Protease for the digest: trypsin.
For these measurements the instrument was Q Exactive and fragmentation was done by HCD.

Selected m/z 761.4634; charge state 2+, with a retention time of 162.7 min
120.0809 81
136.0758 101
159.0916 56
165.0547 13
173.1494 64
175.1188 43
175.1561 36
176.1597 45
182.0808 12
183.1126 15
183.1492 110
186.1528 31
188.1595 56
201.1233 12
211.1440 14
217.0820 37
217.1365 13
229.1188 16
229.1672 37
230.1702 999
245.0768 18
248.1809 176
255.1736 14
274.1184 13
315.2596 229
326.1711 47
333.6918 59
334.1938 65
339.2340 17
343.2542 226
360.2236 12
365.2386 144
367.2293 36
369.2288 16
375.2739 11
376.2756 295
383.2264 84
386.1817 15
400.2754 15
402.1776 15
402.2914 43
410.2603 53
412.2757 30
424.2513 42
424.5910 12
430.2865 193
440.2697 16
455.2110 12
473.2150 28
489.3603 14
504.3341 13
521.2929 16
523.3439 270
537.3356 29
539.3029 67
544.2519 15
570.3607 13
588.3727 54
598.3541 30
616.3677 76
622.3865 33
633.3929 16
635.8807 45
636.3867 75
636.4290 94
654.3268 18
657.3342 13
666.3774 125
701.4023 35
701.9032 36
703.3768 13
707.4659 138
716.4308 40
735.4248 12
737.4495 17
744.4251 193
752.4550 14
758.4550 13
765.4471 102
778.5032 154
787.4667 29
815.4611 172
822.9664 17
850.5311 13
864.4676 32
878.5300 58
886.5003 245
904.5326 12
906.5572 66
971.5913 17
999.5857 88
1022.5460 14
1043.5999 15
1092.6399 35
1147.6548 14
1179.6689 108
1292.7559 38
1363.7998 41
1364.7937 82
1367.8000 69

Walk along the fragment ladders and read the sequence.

A precursor at m/z 761.4634 with charge 2+ means a neutral mass of 1520.912 Da.

y ladder, starting at 19.018 for water plus a proton, read from the C-terminus:
y1 376.2756: +357.2578 = K(+229.16)
y2 523.3439: +147.0683 = F
y3 636.4290: +113.0851 = L/I
y4 707.4659: +71.0369 = A
y5 778.5032: +71.0373 = A
y6 906.5572: +128.0540 = Q
y7 1092.6399: +186.0827 = W
y8 1179.6689: +87.0290 = S
Taking the last y ion from MH+ leaves 342.25 = L/I with the terminal +229.16

b series read N-terminus first; origin at a proton (1.007):
b1 343.2542: +342.2469 = L/I with the terminal +229.16
b2 430.2865: +87.0323 = S
b3 616.3677: +186.0812 = W
b4 744.4251: +128.0574 = Q
b5 815.4611: +71.0360 = A
b6 886.5003: +71.0392 = A
b7 999.5857: +113.0854 = L/I
Subtract the last b ion from the whole peptide (MH+, less water): 504.32 = a gap that fits F + K(+229.16) (order open)

matched_peptide = [+229.1629]-ISWQAAIFK[+229.1629]; calculated_mass = 1520.912 Da. The steps do not tell L from I, so the letters chosen there are not shown by the ladders.

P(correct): 99%
Annotated peaks: 120.0809: F immonium, 159.0916: W immonium, 230.1702: cleaved tag, 274.1184: int(SW), 315.2596: a1, 343.2542: b1, 376.2756: y1, 386.1817: int(WQA), 402.1776: int(SWQ), 402.2914: a2, 412.2757: b2-H2O, 430.2865: b2, 473.2150: int(SWQA), 523.3439: y2, 588.3727: a3, 598.3541: b3-H2O, 616.3677: b3, 636.4290: y3, 707.4659: y4, 716.4308: a4, 744.4251: b4, 752.4550: precursor-H2O 2+, 778.5032: y5, 787.4667: a5, 815.4611: b5, 886.5003: b6, 906.5572: y6, 971.5913: a7, 999.5857: b7, 1092.6399: y7, 1179.6689: y8